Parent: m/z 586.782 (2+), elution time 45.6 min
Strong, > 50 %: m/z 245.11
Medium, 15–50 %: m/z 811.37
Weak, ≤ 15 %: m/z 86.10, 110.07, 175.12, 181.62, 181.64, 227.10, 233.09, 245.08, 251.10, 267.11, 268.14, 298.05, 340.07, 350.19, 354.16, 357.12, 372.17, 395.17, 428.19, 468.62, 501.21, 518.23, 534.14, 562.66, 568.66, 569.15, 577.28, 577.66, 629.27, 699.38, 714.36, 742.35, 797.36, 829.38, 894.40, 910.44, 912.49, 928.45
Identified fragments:
245.11  y2+
372.17  b3+
501.21  b4+
629.27  b5+
742.35  b6+
829.38  b7+
928.45  b8+
227.10  y2-H2O+
354.16  b3-H2O+
811.37  b7-H2O+
910.44  b8-H2O+
714.36  a6+
267.11  internal HE
395.17  internal HEQ
86.10  imm(L/I)
110.07  imm(H)
Plausible peptides:
- AYHEQLSVPE (prob. 99%)
Mods: none; Chemical formula: C52H77N13O18; Cleavages seen: 6 of 9; Peptide ends: one end was not made by the enzyme; Order not fixed by the main ion series: A1-H3, P9-E10

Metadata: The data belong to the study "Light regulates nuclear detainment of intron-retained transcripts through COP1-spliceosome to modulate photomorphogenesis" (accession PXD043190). Source species: Arabidopsis thaliana. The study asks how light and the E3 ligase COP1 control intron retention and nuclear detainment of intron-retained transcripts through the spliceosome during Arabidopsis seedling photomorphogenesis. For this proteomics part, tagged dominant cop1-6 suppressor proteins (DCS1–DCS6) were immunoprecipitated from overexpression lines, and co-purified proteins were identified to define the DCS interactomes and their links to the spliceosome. Recorded for this sample: genotype: DCS2 overexpression (YFP tag); treatment: immunoprecipitation bait DCS2 (YFP tag). The protein sample was treated with trypsin for digestion. Instrument: Orbitrap Fusion; fragmentation: HCD.